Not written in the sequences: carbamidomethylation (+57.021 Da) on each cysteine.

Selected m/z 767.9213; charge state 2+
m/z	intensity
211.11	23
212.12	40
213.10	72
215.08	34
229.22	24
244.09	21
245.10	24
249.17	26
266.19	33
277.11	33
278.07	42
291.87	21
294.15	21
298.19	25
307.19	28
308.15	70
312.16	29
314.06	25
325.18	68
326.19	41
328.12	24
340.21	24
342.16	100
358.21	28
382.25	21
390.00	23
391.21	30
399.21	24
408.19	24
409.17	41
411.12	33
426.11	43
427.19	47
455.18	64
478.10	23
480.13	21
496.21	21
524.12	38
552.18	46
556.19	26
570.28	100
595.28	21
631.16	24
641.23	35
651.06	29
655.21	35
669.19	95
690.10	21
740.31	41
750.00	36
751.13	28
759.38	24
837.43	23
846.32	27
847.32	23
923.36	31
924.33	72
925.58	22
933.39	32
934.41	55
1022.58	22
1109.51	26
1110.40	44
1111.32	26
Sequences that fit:
1) NPLTSVSGFLQIMK (very high)
PTMs: none | Formula: C69H115N17O20S | Calculated mass: 1533.8225 Da | Matched intensity: 22% | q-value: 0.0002 | Taxon: Bacillus subtilis | Neutral mass: 1533.828 Da
Fragment annotation:
- 308.15: b3-NH3
- 325.18: b3
- 426.11: b4
- 278.07: y2
- 409.17: b4-NH3
- 212.12: b2
- 923.36: y8
- 391.21: y3
- 307.19: b3-H2O
- 1109.51: y10
- 408.19: b4-H2O
- 1022.58: y9
- 496.21: b5-NH3
- 595.28: b6-NH3

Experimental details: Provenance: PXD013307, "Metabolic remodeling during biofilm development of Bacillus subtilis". The biological material was derived from Bacillus subtilis subsp. subtilis NCIB 3610 = ATCC 6051 = DSM 10. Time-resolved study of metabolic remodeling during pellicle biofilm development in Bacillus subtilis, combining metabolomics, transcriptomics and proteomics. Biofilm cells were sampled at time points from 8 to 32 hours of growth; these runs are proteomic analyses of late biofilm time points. Conditions of this sample: strain: NCIB 3610; material: pellicle biofilm cells; time: 28 h. The peptides result from digestion with trypsin. Fragmented using HCD. Low-resolution MS/MS; allow 0.5 m/z on fragment masses.